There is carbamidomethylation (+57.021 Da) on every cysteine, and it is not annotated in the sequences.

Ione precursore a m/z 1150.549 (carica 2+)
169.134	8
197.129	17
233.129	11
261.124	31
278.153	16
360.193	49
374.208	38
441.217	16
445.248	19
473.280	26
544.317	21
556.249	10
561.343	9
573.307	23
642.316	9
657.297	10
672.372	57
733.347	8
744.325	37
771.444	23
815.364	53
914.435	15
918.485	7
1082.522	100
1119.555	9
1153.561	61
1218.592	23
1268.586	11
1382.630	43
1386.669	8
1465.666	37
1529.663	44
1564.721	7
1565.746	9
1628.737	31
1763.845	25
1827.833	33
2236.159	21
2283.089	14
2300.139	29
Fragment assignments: y10 (1082.52) | y11 (1153.56) | b6 (672.37) | y7 (815.36) | b3 (360.19) | y14 (1529.66) | y13 (1382.63) | int. PYI (374.21) | y14-CH4SO (1465.67) | y6 (744.33) | y17 (1827.83) | y15 (1628.74) | y2-NH3 (261.12) | b4 (473.28) | y17-CH4SO (1763.85) | int. PYIAQ (573.31) | b7 (771.44) | b11 (1218.59) | b5 (544.32) | int. PYIA (445.25) | b2 (197.13) | y2 (278.15) | y3 (441.22) | y8 (914.44) | y12 (1268.59) | y4 (556.25) | y5 (657.30) | b13 (1386.67) | a2 (169.13) | b8 (918.49)
Likeliest peptide: VPYIAQVM(ox)NDAPAVASTDYMK (99%)
Chemical formula: C101H158N24O33S2; Precursor neutral mass: 2299.083 Da; Residues the ladder does not order: V1-P2, P12-A13, M20-K21

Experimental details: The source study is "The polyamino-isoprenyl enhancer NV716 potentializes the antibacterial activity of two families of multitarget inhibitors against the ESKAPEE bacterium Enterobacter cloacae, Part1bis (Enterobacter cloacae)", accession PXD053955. Species: Enterobacter cloacae. Conditions of this sample: strain: ATCC 23355; material: cell lysate; extract: streptavidin enrichment of click-labelled proteins. Digestion: trypsin. The data come from Q Exactive Plus. The peak lists were processed by MaxQuant, which moves fragments of known charge to their 1+ m/z.